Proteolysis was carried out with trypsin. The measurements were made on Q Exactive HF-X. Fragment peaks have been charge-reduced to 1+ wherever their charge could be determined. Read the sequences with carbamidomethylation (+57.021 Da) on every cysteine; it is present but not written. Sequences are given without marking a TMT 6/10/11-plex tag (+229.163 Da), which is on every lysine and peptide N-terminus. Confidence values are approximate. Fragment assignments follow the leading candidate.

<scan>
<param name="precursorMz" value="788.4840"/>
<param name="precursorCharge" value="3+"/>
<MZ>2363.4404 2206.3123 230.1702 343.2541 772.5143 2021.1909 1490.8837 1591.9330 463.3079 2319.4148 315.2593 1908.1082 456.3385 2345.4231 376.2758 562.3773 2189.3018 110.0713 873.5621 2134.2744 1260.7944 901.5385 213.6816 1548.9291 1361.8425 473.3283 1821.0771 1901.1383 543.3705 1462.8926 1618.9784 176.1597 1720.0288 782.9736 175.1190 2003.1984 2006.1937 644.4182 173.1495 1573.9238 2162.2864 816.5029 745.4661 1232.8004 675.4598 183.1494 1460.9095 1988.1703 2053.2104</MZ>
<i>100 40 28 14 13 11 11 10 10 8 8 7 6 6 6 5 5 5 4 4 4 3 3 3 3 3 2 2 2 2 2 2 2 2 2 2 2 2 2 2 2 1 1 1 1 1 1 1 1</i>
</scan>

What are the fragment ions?
376.2758 (y1), 463.3079 (y2), 562.3773 (y3), 675.4598 (y4), 772.5143 (y5), 873.5621 (y6), 1460.9095 (y9), 1618.9784 (y11), 1720.0288 (y12), 1821.0771 (y13), 1908.1082 (y14), 2021.1909 (y15), 343.2541 (b1), 456.3385 (b2), 543.3705 (b3), 644.4182 (b4), 745.4661 (b5), 816.5029 (b6), 1260.7944 (b8), 1361.8425 (b9), 1490.8837 (b10), 1591.9330 (b11), 901.5385 (b13^2), 1901.1383 (b14), 1988.1703 (b15), 1573.9238 (b11-H2O), 315.2593 (a1), 1232.8004 (a8), 1462.8926 (a10), 2363.4404 (p), 230.1702 (whole tag)

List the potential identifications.
IISTTASKTETPIVSK (prob. 0.99)

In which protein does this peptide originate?
Vesicle-associated membrane protein-associated protein B/C (VAPB, O95292), residues 140 to 155.

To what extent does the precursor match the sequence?
Compared with the calculated m/z (788.4837), the error amounts to +0.4 ppm.

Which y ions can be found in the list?
y1, y2, y3, y4, y5, y6, y9, y11, y12, y13, y14 and y15.